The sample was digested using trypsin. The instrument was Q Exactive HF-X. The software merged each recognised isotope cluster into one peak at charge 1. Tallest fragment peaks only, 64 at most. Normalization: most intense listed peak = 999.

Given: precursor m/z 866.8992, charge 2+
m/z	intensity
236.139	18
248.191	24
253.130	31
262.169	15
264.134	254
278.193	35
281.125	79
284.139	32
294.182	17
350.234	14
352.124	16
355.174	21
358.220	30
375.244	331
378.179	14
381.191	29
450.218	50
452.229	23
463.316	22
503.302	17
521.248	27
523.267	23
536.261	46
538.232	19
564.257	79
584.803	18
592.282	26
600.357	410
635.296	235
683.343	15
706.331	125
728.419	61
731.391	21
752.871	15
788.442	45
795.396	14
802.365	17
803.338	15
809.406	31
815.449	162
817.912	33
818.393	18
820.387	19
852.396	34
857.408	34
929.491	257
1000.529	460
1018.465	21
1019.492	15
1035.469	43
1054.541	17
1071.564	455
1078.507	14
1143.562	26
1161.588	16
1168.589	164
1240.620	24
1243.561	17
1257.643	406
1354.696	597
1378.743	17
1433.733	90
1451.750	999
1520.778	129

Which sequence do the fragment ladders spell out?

Given a precursor m/z of 866.8992 and a charge of 2+, the neutral mass equals 1731.784 Da.

y ladder, read from the C-terminal end, beginning with water plus a proton (19.018):
y ion 278.193: +259.175 = an open gap
y ion 375.244: +97.051 = P
y ion 503.302: +128.058 = Q
y ion 600.357: +97.055 = P
y ion 728.419: +128.062 = Q
y ion 815.449: +87.030 = S
y ion 929.491: +114.042 = N
y ion 1000.529: +71.038 = A
y ion 1071.564: +71.035 = A
y ion 1257.643: +186.079 = W
y ion 1354.696: +97.053 = P
y ion 1451.750: +97.054 = P
From the last y ion to the intact peptide (MH+): 281.04 = an open gap

Partial sequence: [281.04]PPWAANSQPQP[259.175].

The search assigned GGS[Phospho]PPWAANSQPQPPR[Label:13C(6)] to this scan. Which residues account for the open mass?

281.04 Da is GGS[Phospho], whose residues add up to 281.041.
259.175 Da is PR[Label:13C(6)], whose residues add up to 259.174.
The whole peptide comes to 1731.783 Da, against 1731.784 measured.

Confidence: 99%
Fragment assignments:
278.193	y(2)
281.125	b(4)-H3PO4
284.139	int. PW
355.174	int. PWA
358.220	y(3)-NH3
375.244	y(3)
378.179	b(5)-H3PO4
381.191	int. PPW
452.229	int. PPWA
503.302	y(4)
523.267	int. PPWAA
564.257	b(6)-H3PO4
600.357	y(5)
635.296	b(7)-H3PO4
706.331	b(8)-H3PO4
728.419	y(6)
815.449	y(7)
817.912	precursor-H3PO4++
929.491	y(8)
1000.529	y(9)
1035.469	b(11)-H3PO4
1054.541	y(10)-NH3
1071.564	y(10)
1240.620	y(11)-NH3
1257.643	y(11)
1354.696	y(12)
1433.733	y(13)-H2O
1451.750	y(13)
1520.778	y(14)-H3PO4